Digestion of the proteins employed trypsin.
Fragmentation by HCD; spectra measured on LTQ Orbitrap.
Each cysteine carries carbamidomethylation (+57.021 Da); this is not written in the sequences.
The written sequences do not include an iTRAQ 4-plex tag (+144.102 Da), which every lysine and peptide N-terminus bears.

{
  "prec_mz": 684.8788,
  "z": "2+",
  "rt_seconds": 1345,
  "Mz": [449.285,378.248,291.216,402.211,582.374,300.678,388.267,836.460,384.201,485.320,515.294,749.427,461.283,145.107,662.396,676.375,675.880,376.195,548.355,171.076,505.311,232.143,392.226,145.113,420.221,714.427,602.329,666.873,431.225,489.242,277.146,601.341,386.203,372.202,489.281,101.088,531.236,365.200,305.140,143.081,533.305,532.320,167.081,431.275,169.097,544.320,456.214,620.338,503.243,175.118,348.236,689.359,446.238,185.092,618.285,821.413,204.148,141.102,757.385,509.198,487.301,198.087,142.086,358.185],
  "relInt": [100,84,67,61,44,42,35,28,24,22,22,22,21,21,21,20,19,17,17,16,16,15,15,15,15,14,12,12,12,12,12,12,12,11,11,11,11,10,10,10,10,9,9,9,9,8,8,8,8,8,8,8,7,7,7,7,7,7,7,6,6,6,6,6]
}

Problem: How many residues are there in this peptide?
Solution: 11 amino acid residues.

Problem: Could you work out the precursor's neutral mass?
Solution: 1367.743 Da, where the mass equals 2 times (m/z − 1.00728).

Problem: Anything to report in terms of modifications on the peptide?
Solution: Nope.

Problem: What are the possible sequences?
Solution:
1. SSTISSNVASK, probability 99%

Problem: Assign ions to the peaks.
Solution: 204.148 (a1), 232.143 (b1), 291.216 (y1), 378.248 (y2), 392.226 (a3), 402.211 (b3-H2O), 420.221 (b3), 431.275 (y3-H2O), 449.285 (y3), 505.311 (a4), 515.294 (b4-H2O), 533.305 (b4), 548.355 (y4), 602.329 (b5-H2O), 620.338 (b5), 662.396 (y5), 675.880 (parent-H2O 2+), 676.375 (parent-NH3 2+), 689.359 (b6-H2O), 749.427 (y6), 821.413 (b7), 836.460 (y7)

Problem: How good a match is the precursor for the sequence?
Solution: Compared with the calculated m/z (684.8823), the error amounts to -5.1 ppm.

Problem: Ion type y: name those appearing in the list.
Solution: y1, y2, y3, y4, y5, y6 and y7.